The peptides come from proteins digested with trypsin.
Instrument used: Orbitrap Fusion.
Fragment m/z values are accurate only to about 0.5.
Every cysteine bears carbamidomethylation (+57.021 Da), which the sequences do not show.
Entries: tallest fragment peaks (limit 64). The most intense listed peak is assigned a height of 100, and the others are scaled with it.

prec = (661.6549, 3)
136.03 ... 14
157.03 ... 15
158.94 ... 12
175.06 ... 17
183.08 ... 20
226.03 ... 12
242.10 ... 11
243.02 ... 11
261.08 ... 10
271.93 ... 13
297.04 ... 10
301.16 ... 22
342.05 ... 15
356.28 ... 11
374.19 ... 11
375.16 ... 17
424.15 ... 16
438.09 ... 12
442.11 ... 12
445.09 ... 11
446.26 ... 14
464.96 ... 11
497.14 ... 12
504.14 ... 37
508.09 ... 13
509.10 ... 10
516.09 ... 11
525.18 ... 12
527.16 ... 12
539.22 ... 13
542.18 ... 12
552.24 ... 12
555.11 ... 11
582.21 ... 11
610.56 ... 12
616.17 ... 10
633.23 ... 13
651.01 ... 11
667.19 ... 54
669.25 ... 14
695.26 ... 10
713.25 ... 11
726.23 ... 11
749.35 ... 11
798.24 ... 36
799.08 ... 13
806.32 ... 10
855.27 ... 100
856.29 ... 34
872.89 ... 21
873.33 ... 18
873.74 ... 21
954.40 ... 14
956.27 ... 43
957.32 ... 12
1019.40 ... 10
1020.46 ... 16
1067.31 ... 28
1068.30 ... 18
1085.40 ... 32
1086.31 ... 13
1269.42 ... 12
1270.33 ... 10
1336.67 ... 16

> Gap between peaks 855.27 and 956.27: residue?
The difference is 101.00, which corresponds to threonine (T), residue mass 101.05.

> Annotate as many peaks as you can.
y1 = 175.06; y3 = 375.16; y4 = 504.14; y5 = 667.19; y6 = 798.24; y7 = 855.27; y8 = 956.27; y9 = 1085.40; y11 = 1269.42; b5 = 445.09; y1-18 = 157.03; y9-18 = 1067.31; y18-18^2 = 954.40; b3-18 = 226.03; b6-17 = 527.16; Imm-Y = 136.03; y6 iso1 = 799.08; y7 iso1 = 856.29; y8 iso1 = 957.32; y9-18 iso1 = 1068.30; y9 iso1 = 1086.31; y11 iso1 = 1270.33

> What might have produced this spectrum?
GSVSNVAVAIETGMYEAER
P(correct): 99%